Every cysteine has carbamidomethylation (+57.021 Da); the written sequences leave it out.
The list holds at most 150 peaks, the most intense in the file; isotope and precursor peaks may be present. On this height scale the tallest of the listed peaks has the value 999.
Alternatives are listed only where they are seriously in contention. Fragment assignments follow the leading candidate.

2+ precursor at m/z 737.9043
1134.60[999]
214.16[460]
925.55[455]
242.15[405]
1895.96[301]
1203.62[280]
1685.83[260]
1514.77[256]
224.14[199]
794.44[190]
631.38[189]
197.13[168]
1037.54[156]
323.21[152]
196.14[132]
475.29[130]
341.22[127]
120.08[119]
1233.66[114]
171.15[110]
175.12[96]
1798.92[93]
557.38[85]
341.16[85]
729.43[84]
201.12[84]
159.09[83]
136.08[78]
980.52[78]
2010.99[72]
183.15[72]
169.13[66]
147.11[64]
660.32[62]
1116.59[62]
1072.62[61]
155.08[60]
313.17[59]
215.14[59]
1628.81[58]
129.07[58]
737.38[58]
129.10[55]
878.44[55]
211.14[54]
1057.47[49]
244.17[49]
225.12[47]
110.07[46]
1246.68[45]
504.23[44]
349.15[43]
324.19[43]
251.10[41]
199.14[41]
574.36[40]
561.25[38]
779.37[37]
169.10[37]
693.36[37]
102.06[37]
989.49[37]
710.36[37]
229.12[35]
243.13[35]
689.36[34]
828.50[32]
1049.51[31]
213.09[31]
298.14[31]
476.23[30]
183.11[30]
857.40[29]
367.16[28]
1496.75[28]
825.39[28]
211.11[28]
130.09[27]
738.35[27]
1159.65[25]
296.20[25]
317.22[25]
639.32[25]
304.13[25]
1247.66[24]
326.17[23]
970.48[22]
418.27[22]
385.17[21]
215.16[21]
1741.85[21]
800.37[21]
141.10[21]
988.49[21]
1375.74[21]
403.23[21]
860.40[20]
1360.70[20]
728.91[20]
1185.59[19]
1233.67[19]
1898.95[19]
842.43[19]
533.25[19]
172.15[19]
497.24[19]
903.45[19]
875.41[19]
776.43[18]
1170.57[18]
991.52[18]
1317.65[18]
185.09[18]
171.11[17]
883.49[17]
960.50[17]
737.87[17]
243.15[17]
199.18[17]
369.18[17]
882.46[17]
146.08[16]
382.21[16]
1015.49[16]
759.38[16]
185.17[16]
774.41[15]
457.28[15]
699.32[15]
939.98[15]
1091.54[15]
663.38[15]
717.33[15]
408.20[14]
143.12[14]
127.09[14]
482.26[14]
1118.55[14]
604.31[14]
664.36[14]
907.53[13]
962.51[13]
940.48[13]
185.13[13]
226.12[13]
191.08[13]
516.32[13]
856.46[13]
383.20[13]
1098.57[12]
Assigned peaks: y1 +K 147.11, y3 +GL 317.22, y4 +T 418.27, y5 +G 475.29, y6 +V 574.36, y7 +G 631.38, y8 +Y 794.44, y9 +W 980.52, y10 +G 1037.54, y11 +P 1134.60, y12 +V 1233.66, b2 +QI 242.15, b3 +V 341.22, y1-H2O 129.10, y1-NH3 130.09, y5-H2O 457.28, y8-H2O 776.43, y9-H2O 962.51, y9-NH3^2+ 482.26, y11-H2O 1116.59, b2-H2O 224.14, b2-NH3 225.12, b3-H2O 323.21, b3-NH3 324.19, a2 214.16, precursor-H2O^2+ 728.91, int PG-CO 127.09, int GL-CO 143.12, int PG 155.08, int VP-CO 169.13, int GL 171.11, int VP 197.13, int PGW 341.16, int PGWY 504.23, int PGWYG 561.25, int PGWYGV 660.32, imm(Y) 136.08, imm(W) 159.09, a2 13C 215.16, b2 13C 243.15
Best hit: QIVPGWYGVGTGLK (99%)
Modifications: none
Error: -2.7 ppm
Explained intensity: 47%
Protein: Phosphoenolpyruvate carboxylase (ppc, A0ABY3Z4W4)
Residues: 767-780
Neutral mass: 1473.794 Da
Residues whose order the peaks leave open: Q1-I2, G12-L13

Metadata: Source organism: Streptomyces rimosus subsp. rimosus. Experimental condition: material: cells. Digestion was done with trypsin. Spectra were acquired on Q Exactive HF. Processing: isotope clusters collapsed and converted to charge 1; other peaks left as measured.